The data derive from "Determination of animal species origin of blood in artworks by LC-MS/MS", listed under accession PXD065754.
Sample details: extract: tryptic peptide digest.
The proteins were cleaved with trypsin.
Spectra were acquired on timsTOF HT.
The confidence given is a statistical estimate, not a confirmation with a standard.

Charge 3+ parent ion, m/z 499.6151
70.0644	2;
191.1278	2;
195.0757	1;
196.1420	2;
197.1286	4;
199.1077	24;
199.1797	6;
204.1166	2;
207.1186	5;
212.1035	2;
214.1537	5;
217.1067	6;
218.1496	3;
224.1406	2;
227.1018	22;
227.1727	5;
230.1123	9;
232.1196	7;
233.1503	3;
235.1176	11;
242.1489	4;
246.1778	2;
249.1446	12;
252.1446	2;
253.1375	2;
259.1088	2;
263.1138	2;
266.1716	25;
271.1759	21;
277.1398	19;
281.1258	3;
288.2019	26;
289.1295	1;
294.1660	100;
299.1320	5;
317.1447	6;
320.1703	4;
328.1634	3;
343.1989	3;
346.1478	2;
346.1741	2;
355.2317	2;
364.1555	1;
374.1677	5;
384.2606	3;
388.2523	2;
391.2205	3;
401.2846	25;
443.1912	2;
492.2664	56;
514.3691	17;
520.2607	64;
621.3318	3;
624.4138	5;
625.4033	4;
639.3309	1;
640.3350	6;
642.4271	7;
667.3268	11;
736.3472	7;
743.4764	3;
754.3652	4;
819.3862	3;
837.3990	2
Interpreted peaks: 288.20 [y2+], 401.28 [y3+], 514.37 [y4+], 642.43 [y5+], 743.48 [y6+], 294.17 [b2+], 391.22 [b3+], 520.26 [b4+], 667.33 [b5+], 754.37 [b6+], 271.18 [y2-NH3+], 384.26 [y3-NH3+], 625.40 [y5-NH3+], 277.14 [b2-NH3+], 736.35 [b6-H2O+], 837.40 [b7-H2O+], 266.17 [a2+], 492.27 [a4+], 639.33 [a5+], 199.11 [int(PE-CO)], 199.18 [int(LI-CO)], 212.10 [int(TQ-H2O)], 214.15 [int(QL-CO)], 227.10 [int(PE)], 227.17 [int(LI)], 230.11 [int(TQ)], 235.12 [int(HP)], 242.15 [int(QL)], 299.13 [int(STQ-H2O)], 317.14 [int(STQ)], 343.20 [int(TQL)], 355.23 [int(QLI)], 374.17 [int(PEF)], 70.06 [immonium P]
Call: RHPEFSTQLILR
Reliability: 99%
Close rivals: -
Mods: none
Chemical formula: C67H109N21O18
Error: -1.7 ppm
Explained intensity: 84%
Bonds covered: 9 of 11
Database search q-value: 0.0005
Species: Anser cygnoides
Order taken from the database: R1-H2, L11-R12